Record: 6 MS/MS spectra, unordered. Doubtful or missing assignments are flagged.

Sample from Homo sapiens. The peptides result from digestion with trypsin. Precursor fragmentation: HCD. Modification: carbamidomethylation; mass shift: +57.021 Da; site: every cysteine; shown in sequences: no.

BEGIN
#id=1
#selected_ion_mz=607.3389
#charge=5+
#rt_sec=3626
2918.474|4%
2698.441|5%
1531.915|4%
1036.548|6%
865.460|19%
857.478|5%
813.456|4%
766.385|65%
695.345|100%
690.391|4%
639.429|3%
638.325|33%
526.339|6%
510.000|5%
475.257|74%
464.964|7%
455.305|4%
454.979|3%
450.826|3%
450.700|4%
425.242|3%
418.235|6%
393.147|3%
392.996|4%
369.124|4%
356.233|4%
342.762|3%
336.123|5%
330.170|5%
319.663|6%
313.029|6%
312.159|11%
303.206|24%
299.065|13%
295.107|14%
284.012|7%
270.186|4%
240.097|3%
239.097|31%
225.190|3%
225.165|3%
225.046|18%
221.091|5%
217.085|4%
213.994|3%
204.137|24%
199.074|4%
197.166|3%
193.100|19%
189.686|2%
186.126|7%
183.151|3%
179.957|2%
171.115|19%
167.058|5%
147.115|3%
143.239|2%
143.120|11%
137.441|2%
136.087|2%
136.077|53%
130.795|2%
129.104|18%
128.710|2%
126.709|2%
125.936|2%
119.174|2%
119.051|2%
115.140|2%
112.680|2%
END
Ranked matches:
  ESLIDGIKRATDVMIAGKVAVVAGYGDVGK, 90%
Error: +6.8 ppm | Matched intensity: 70% | Bonds covered: 13 of 29 | Observed mass: 3031.658 Da
Ion assignments: {"147.115": "y1", "204.137": "y2", "303.206": "y3", "418.235": "y4", "475.257": "y5", "638.325": "y6", "319.663": "y6²⁺", "695.345": "y7", "766.385": "y8", "865.460": "y9", "217.085": "b2", "330.170": "b3", "857.478": "b16²⁺", "690.391": "b20³⁺", "129.104": "y1-H2O", "186.126": "y2-H2O", "199.074": "b2-H2O", "312.159": "b3-H2O", "425.242": "b4-H2O", "813.456": "b15-NH3²⁺", "143.120": "internal GI-CO", "171.115": "internal GI", "270.186": "internal VAV", "336.123": "internal YGD", "356.233": "internal AGKV", "393.147": "internal GYGD", "136.077": "Y immonium"}

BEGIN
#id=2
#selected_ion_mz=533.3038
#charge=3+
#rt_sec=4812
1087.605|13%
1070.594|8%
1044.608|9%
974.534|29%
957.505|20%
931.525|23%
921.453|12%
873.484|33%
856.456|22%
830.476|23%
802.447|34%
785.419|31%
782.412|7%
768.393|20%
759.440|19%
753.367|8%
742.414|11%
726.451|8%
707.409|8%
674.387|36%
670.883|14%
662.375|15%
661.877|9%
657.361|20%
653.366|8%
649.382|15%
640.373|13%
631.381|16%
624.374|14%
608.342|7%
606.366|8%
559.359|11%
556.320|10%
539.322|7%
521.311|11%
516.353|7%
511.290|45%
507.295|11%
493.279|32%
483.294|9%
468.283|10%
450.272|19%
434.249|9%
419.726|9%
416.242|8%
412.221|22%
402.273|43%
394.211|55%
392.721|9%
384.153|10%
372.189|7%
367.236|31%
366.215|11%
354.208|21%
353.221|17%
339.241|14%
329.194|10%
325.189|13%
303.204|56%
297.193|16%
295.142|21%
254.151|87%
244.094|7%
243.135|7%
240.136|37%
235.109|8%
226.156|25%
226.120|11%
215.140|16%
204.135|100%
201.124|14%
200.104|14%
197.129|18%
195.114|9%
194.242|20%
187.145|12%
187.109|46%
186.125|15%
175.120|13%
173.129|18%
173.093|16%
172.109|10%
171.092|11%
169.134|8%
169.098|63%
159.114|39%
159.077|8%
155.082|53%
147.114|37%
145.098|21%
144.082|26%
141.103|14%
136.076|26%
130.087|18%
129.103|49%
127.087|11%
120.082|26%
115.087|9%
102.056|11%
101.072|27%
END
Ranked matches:
  VSAPGVLTAQDR[+0.9840]VVGK, 99%
Error: +3.8 ppm | Matched intensity: 67% | Bonds covered: 13 of 15 | Observed mass: 1596.890 Da
Ion assignments: {"147.114": "y1", "204.135": "y2", "303.204": "y3", "402.273": "y4", "559.359": "y5", "674.387": "y6", "802.447": "y7", "873.484": "y8", "974.534": "y9", "670.883": "y13²⁺", "187.109": "b2", "412.221": "b5", "511.290": "b6", "624.374": "b7", "129.103": "y1-H2O", "130.087": "y1-NH3", "186.125": "y2-H2O", "657.361": "y6-NH3", "785.419": "y7-NH3", "392.721": "y7-H2O²⁺", "856.456": "y8-NH3", "957.505": "y9-NH3", "1070.594": "y10-NH3", "661.877": "y13-H2O²⁺", "662.375": "y13-NH3²⁺", "169.098": "b2-H2O", "240.136": "b3-H2O", "394.211": "b5-H2O", "493.279": "b6-H2O", "606.366": "b7-H2O", "707.409": "b8-H2O", "159.114": "a2", "483.294": "a6", "127.087": "internal PG-CO", "145.098": "internal TA-CO", "155.082": "internal PG", "159.077": "internal SA", "172.109": "internal AQ-CO", "173.093": "internal TA", "187.145": "internal LT-CO", "197.129": "internal LT-H2O", "200.104": "internal AQ", "215.140": "internal LT", "226.120": "internal APG", "244.094": "internal QD", "254.151": "internal PGV", "325.189": "internal APGV", "367.236": "internal PGVL", "372.189": "internal DR[+0.9840]V", "468.283": "internal PGVLT", "539.322": "internal PGVLTA", "101.072": "Q immonium"}

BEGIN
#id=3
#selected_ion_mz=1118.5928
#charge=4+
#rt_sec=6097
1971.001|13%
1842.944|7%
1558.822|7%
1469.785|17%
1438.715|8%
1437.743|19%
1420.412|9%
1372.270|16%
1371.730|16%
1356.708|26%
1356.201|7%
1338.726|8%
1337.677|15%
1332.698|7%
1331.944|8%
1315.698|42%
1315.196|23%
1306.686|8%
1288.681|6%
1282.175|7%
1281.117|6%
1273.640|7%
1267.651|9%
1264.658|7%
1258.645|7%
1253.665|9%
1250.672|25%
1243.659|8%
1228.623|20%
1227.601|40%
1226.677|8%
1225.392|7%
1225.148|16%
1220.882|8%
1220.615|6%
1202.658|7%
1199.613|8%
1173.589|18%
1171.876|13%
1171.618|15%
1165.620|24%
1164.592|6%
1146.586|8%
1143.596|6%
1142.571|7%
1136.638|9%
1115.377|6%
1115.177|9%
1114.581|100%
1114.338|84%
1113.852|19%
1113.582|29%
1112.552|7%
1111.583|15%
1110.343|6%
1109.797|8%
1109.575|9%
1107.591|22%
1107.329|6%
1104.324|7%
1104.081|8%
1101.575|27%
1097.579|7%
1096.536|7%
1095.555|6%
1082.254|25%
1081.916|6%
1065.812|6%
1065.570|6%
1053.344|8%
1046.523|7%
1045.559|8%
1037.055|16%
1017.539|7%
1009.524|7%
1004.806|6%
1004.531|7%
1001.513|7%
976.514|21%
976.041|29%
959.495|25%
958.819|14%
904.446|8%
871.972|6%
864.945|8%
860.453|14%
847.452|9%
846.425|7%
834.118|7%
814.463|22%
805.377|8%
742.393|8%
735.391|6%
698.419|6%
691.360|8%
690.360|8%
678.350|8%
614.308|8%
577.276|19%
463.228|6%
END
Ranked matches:
  VLDELTLARTDLEMQIEGLKEELAYLKKNHEEEISTLR as its M+1 isotope, 90%
Matched intensity: 36% | Bonds covered: 14 of 37 | Observed mass: 4470.342 Da (M+1 peak)
Ion assignments: {"847.452": "y7", "1227.601": "y10", "614.308": "y10²⁺", "678.350": "y11²⁺", "742.393": "y12²⁺", "1037.055": "y17²⁺", "1101.575": "y18²⁺", "1165.620": "y19²⁺", "1250.672": "y21²⁺", "834.118": "y21³⁺", "1315.196": "y22²⁺", "1371.730": "y23²⁺", "1338.726": "y34³⁺", "1469.785": "b13", "735.391": "b13²⁺", "864.945": "b15²⁺", "1971.001": "b17", "1199.613": "b21²⁺", "1356.201": "b24²⁺", "1437.743": "b25²⁺", "958.819": "b25³⁺", "1081.916": "b28³⁺", "1095.555": "y9-H2O", "1096.536": "y9-NH3", "1337.677": "y11-H2O", "871.972": "y14-NH3²⁺", "1306.686": "y22-NH3²⁺", "1113.852": "parent-H2O⁴⁺", "1082.254": "b28³⁺ isotope", "1315.698": "y22²⁺ isotope", "1356.708": "b24²⁺ isotope"}

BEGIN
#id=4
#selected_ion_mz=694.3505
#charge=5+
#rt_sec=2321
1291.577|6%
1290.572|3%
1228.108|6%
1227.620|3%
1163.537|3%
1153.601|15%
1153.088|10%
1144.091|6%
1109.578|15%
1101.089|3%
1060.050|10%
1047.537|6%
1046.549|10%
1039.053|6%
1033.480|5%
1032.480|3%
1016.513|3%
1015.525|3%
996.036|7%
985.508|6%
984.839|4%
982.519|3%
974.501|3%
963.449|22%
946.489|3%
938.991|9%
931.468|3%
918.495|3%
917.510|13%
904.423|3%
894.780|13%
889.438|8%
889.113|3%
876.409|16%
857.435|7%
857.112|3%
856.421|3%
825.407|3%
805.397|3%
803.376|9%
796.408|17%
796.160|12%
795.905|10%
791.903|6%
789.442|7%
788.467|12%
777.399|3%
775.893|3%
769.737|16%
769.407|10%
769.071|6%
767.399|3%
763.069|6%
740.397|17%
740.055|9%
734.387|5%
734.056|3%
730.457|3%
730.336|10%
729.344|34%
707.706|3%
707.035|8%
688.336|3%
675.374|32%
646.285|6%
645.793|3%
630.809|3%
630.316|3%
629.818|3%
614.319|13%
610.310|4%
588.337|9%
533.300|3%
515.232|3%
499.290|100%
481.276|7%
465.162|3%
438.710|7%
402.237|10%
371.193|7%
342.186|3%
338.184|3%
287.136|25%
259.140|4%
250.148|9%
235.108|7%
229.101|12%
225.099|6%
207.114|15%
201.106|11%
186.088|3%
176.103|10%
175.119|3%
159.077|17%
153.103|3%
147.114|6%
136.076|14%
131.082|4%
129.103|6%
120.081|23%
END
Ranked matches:
  TGQPMIN[+0.9840]LYTDRETGKLKGEATVSFDDPPSAK, 50%
  TGQPMINLYTDRETGKLKGEATVSFDDPPSAK as its M+1 isotope, 40%
Deamidation and a 13C precursor both add about 1 Da.
Observed mass: 3466.716 Da
Ion assignments (best match): {"147.114": "y1", "402.237": "y4", "499.290": "y5", "250.148": "y5²⁺", "614.319": "y6", "729.344": "y7", "876.409": "y8", "438.710": "y8²⁺", "963.449": "y9", "974.501": "y19²⁺", "159.077": "b2", "287.136": "b3", "515.232": "b5", "856.421": "b8", "1153.088": "b21²⁺", "129.103": "y1-H2O", "481.276": "y5-H2O", "610.310": "b6-H2O", "1015.525": "b18-H2O²⁺", "1144.091": "b21-H2O²⁺", "131.082": "a2", "259.140": "a3", "342.186": "internal PMI", "465.162": "internal SFDD", "120.081": "F immonium", "136.076": "Y immonium"}

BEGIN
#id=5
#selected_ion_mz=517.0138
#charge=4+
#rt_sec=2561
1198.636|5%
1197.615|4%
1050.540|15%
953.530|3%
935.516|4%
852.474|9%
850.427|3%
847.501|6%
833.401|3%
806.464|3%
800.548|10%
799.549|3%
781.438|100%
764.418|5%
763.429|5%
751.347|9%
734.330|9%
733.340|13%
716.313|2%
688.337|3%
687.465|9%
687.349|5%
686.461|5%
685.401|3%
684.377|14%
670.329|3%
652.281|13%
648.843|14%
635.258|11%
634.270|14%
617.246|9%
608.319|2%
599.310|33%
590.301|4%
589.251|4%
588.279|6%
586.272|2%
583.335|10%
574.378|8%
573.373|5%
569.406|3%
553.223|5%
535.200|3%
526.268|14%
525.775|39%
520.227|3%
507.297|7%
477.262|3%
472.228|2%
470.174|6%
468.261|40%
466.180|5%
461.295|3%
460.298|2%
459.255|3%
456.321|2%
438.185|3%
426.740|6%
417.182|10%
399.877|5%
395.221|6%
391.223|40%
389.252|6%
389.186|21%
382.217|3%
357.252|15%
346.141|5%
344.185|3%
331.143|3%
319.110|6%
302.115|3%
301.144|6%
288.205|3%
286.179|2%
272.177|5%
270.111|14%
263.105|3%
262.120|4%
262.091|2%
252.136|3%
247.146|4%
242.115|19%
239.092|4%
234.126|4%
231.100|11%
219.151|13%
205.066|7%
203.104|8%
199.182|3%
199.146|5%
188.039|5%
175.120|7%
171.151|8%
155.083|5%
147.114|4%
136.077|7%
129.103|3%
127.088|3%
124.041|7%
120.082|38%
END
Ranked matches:
  GM[+15.9949]NFSVVVFDTAPTGHTLR, 99%
Error: +7.8 ppm | Matched intensity: 66% | Bonds covered: 14 of 18 | Observed mass: 2064.026 Da
Ion assignments: {"175.120": "y1", "288.205": "y2", "389.252": "y3", "583.335": "y5", "684.377": "y6", "781.438": "y7", "391.223": "y7²⁺", "852.474": "y8", "426.740": "y8²⁺", "953.530": "y9", "477.262": "y9²⁺", "608.319": "y11²⁺", "205.066": "b2", "319.110": "b3", "466.180": "b4", "652.281": "b6", "751.347": "b7", "850.427": "b8", "763.429": "y7-H2O", "764.418": "y7-NH3", "382.217": "y7-H2O²⁺", "935.516": "y9-H2O", "468.261": "y9-H2O²⁺", "1050.540": "y10-H2O", "525.775": "y10-H2O²⁺", "526.268": "y10-NH3²⁺", "1197.615": "y11-H2O", "599.310": "y11-H2O²⁺", "648.843": "y12-H2O²⁺", "535.200": "b5-H2O", "588.279": "b6-CH4SO", "634.270": "b6-H2O", "635.258": "b6-NH3", "687.349": "b7-CH4SO", "733.340": "b7-H2O", "734.330": "b7-NH3", "833.401": "b8-NH3", "438.185": "a4", "171.151": "internal VV-CO", "199.146": "internal VV", "219.151": "internal VF-CO", "234.126": "internal NF-CO", "247.146": "internal VF", "262.120": "internal NF", "263.105": "internal FD", "286.179": "internal SVV", "120.082": "F immonium"}

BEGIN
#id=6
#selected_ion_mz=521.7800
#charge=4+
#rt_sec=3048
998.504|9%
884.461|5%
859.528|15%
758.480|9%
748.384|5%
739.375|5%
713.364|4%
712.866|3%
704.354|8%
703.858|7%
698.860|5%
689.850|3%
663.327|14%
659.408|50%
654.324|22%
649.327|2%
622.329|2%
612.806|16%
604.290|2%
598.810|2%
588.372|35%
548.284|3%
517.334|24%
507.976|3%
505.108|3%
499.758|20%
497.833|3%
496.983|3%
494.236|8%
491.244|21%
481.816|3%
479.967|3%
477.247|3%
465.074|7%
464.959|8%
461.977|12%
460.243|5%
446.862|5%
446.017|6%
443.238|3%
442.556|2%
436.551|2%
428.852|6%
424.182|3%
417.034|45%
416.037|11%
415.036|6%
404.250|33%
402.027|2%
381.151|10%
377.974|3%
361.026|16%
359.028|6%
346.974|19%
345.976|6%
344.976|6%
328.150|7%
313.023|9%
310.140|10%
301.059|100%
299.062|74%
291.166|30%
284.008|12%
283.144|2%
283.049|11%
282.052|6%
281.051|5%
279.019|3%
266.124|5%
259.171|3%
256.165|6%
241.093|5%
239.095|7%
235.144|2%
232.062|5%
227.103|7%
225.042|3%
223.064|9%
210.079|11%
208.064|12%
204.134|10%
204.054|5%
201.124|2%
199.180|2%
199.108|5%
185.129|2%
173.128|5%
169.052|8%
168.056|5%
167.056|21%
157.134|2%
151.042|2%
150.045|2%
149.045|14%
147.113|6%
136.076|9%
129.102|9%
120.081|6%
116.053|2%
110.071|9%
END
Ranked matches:
  HQDLKYVNPETVAALLSGK as its M+1 isotope, 90%
Matched intensity: 43% | Bonds covered: 16 of 18 | Observed mass: 2083.091 Da (M+1 peak)
Ion assignments: {"147.113": "y1", "204.134": "y2", "291.166": "y3", "404.250": "y4", "517.334": "y5", "259.171": "y5²⁺", "588.372": "y6", "659.408": "y7", "758.480": "y8", "859.528": "y9", "266.124": "b2", "381.151": "b3", "494.236": "b4", "622.329": "b5", "884.461": "b7", "998.504": "b8", "499.758": "b8²⁺", "548.284": "b9²⁺", "612.806": "b10²⁺", "663.327": "b11²⁺", "442.556": "b11³⁺", "712.866": "b12²⁺", "748.384": "b13²⁺", "129.102": "y1-H2O", "491.244": "b8-NH3²⁺", "604.290": "b10-NH3²⁺", "654.324": "b11-H2O²⁺", "703.858": "b12-H2O²⁺", "704.354": "b12-NH3²⁺", "739.375": "b13-H2O²⁺", "256.165": "internal AAL", "310.140": "internal PET-H2O", "328.150": "internal PET", "110.071": "H immonium", "136.076": "Y immonium", "713.364": "b12²⁺ isotope"}